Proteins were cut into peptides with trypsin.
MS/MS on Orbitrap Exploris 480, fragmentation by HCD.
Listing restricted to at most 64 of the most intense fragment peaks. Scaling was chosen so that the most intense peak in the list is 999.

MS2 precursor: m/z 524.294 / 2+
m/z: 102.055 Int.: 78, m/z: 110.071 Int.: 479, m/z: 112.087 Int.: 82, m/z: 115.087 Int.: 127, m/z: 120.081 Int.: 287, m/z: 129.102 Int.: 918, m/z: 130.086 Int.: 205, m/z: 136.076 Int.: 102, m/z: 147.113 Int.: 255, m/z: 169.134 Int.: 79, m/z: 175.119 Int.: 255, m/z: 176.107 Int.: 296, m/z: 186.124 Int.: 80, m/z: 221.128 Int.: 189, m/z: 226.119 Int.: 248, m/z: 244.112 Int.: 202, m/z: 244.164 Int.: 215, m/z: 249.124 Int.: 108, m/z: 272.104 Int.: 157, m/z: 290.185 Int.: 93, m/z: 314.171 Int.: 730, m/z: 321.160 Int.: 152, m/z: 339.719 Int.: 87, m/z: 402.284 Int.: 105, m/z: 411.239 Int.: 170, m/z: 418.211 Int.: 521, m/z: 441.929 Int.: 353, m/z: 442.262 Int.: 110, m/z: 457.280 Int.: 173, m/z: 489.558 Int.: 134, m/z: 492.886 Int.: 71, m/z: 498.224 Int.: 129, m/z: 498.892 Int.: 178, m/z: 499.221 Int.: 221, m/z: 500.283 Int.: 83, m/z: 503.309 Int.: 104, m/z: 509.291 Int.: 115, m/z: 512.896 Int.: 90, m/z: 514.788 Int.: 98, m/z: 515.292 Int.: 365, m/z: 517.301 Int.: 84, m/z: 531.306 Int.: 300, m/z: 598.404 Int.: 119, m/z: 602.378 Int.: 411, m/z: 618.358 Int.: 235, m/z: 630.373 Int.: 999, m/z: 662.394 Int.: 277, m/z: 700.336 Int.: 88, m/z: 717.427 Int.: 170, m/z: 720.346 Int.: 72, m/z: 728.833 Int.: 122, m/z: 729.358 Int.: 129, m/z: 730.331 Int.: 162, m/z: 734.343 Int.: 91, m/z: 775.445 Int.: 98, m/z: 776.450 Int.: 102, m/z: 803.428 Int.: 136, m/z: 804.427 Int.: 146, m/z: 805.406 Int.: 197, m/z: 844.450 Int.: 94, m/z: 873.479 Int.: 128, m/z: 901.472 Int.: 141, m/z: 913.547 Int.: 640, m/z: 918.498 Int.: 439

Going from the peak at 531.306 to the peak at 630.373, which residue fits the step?
The distance between the peaks is 99.067, which fits the residue mass of valine (V), 99.068.

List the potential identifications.
RFQVVPC(pam)K (prob. 0.90)

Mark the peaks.
630.373 = b5; 129.102 = y1-H2O; 418.211 = y3; 602.378 = a5; 515.292 = precursor-H2O^2+; 531.306 = b4; 120.081 = imm F; 147.113 = y1; 130.086 = y1-NH3; 321.160 = y2; 901.472 = b7; 873.479 = a7; 503.309 = a4; 112.087 = imm R-NH3

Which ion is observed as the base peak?
m/z 630.373 is assigned as b5, that is, the first 5 residues (RFQVV), charge 1+.

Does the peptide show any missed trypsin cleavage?
n = 1; after R1.

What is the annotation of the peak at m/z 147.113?
The peak at m/z 147.113 comes from y1, that is, the last residue (K), charge 1+.